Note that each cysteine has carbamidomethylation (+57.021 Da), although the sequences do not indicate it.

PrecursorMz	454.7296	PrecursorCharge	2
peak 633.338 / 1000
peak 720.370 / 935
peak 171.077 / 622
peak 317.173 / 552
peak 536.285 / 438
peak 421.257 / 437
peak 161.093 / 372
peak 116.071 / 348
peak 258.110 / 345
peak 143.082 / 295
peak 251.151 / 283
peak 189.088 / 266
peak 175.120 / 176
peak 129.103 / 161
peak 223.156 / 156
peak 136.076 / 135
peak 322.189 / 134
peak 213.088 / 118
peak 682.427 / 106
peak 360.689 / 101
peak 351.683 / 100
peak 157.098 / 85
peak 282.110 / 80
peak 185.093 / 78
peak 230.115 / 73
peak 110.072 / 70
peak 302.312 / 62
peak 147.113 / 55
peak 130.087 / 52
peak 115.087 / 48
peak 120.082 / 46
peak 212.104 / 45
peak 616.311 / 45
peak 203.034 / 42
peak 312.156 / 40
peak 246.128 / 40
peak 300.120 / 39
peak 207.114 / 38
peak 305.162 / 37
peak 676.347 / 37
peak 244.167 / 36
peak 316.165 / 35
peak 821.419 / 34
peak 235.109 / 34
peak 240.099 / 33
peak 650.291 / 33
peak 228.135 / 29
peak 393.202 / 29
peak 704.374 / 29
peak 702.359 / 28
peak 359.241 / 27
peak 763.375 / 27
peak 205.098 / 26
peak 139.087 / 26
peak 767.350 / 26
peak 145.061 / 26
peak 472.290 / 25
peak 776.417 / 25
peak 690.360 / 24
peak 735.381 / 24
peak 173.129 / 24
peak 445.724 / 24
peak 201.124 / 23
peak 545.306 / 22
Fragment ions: 175.12 -> y(1) +R, 322.19 -> y(2) +F, 421.26 -> y(3) +V, 536.29 -> y(4) +D, 633.34 -> y(5) +P, 317.17 -> y(5)++, 720.37 -> y(6) +S, 360.69 -> y(6)++, 821.42 -> y(7) +T, 189.09 -> b(2) +ST, 305.16 -> y(2)-NH3, 616.31 -> y(5)-NH3, 702.36 -> y(6)-H2O, 351.68 -> y(6)-H2O++, 171.08 -> b(2)-H2O, 258.11 -> b(3)-H2O, 161.09 -> a(2), 445.72 -> parent-H2O++, 157.10 -> int(SP-CO), 185.09 -> int(SP), 213.09 -> int(PD), 282.11 -> int(SPD-H2O), 300.12 -> int(SPD), 312.16 -> int(PDV), 120.08 -> imm(F)
Candidates, best first:
  STSPDVFR, 0.99
Calculated mass: 907.4399 Da; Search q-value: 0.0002; Protein: Cysteine--tRNA ligase, mitochondrial (CARS2, Q2KIF8); Measured neutral mass: 907.445 Da

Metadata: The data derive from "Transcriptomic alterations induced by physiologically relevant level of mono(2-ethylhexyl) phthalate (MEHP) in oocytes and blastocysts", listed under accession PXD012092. Sample species: Bos taurus. Conditions of this sample: material: in vitro matured oocytes (pool of 200). Enzyme used for proteolysis: trypsin. The mass spectrometer used for acquisition was Q Exactive.